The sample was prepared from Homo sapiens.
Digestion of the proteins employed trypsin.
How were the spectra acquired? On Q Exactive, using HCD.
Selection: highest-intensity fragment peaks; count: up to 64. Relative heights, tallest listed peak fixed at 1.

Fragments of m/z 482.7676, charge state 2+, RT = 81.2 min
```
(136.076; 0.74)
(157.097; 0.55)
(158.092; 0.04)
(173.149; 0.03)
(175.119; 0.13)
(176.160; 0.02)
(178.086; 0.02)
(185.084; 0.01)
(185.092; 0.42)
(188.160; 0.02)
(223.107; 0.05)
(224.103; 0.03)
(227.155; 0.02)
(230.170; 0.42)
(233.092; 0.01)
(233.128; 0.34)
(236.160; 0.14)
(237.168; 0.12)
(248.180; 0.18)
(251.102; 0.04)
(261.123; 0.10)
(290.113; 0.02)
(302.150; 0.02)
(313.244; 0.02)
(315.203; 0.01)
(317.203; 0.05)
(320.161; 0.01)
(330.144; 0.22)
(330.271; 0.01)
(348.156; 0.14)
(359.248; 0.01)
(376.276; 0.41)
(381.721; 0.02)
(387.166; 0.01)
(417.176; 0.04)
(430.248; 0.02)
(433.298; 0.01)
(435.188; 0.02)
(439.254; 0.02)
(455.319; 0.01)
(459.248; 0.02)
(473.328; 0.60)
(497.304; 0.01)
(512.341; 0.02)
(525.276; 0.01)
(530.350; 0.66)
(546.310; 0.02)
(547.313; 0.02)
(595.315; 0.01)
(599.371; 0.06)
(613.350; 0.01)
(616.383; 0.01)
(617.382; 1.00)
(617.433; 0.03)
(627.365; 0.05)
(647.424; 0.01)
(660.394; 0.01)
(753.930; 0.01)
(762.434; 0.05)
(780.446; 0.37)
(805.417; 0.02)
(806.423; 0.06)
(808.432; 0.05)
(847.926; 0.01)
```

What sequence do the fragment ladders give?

The neutral mass calculated from the precursor m/z 482.7676 and charge 2+ is 963.521 Da.

The y series goes from the C-terminus, and its starting value is water plus a proton (19.018):
y1 376.276: +357.258 = K(+229.16)
y2 473.328: +97.052 = P
y3 530.350: +57.022 = G
y4 617.382: +87.032 = S
y5 780.446: +163.064 = Y
Step from the last y ion to MH+: 184.08 = tentatively P + S, order unknown

Stepping through the b ions from the N-terminus, beginning from a proton (1.007):
b2 185.092: +184.085 = tentatively P + S, order unknown
b3 348.156: +163.064 = Y
b4 435.188: +87.032 = S
Subtract the last b ion from the whole peptide (MH+, less water): 511.33 = a gap (residues unknown)

Result: [184.085]YSGPK(+229.16), incomplete where a mass is shown.

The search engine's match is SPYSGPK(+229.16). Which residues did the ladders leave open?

Gap 184.085 -> SP (184.085)
The peptide's calculated mass is 963.523 Da.

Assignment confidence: 99%
Interpreted peaks:
| m/z | ion |
|---|---|
| 136.076 | Imm-Y |
| 157.097 | a2 |
| 185.092 | b2 |
| 223.107 | internal YS-CO |
| 230.170 | tag ion |
| 233.092 | internal YS-H2O |
| 233.128 | internal PY-CO |
| 251.102 | internal YS |
| 261.123 | internal PY |
| 320.161 | a3 |
| 330.144 | b3-H2O |
| 348.156 | b3 |
| 359.248 | y1-NH3 |
| 376.276 | y1 |
| 381.721 | y5-H2O²⁺ |
| 417.176 | b4-H2O |
| 430.248 | y6-H2O²⁺ |
| 435.188 | b4 |
| 439.254 | y6²⁺ |
| 455.319 | y2-H2O |
| 473.328 | y2 |
| 512.341 | y3-H2O |
| 530.350 | y3 |
| 599.371 | y4-H2O |
| 617.382 | y4 |
| 762.434 | y5-H2O |
| 780.446 | y5 |